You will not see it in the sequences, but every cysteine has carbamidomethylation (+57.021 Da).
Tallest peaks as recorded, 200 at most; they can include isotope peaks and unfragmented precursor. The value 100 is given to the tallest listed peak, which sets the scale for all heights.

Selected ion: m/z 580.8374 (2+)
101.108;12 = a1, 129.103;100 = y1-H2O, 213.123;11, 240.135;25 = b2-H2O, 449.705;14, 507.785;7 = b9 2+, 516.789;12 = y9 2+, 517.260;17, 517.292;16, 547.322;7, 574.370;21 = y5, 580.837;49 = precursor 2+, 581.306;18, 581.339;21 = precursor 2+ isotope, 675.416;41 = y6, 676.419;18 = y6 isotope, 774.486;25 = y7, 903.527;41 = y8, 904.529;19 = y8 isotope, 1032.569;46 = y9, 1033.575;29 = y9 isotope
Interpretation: KEEVTGTLRK 99%
Explained intensity: 85% | Bonds covered: 6 of 9 | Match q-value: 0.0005 | Precursor neutral mass: 1159.660 Da | Residues the ladder does not order: G6-R9

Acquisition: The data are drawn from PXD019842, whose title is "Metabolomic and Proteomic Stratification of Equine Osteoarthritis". Sample origin: Equus caballus. Sample details: material: synovial fluid; extract: ProteoMiner depleted. Enzyme: trypsin. The instrument used was Q Exactive.